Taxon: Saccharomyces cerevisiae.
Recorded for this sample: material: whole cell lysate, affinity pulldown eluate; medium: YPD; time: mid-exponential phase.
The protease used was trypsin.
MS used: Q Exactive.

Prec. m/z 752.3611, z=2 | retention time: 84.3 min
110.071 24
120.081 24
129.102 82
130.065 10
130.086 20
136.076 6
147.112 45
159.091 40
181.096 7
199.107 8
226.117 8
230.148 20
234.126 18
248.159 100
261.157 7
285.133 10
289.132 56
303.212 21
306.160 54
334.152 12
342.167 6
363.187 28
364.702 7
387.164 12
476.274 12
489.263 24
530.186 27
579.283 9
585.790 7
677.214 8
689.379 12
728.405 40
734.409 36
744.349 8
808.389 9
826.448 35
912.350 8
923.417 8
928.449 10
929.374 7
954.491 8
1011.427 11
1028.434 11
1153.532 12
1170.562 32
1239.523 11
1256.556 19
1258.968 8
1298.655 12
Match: WFSEQHNVLDTK (prob. 90%)
Mods: none
Precursor mass error: -5.1 ppm
Bond coverage: 9 of 11
Protein: Signal peptidase complex subunit 2 (SPC2, Q04969)
Precursor neutral mass: 1502.708 Da
Residues the ladder does not order: W1-F2, S3-E4
Identified fragments: y2 (248.159) | y1-H2O (129.102) | a2 (306.160) | y1 (147.112) | imm. W (159.091) | y7 (826.448) | y10 (1170.562) | y3 (363.187) | imm. F (120.081) | imm. H (110.071) | y2-H2O (230.148) | y1-NH3 (130.086) | b10 (1256.556) | b2 (334.152) | y6 (689.379) | y10-NH3 (1153.532) | y4 (476.274) | b8-NH3 (1011.427) | b10-NH3 (1239.523) | b7-NH3 (912.350) | y8 (954.491) | b7 (929.374) | y10++ (585.790)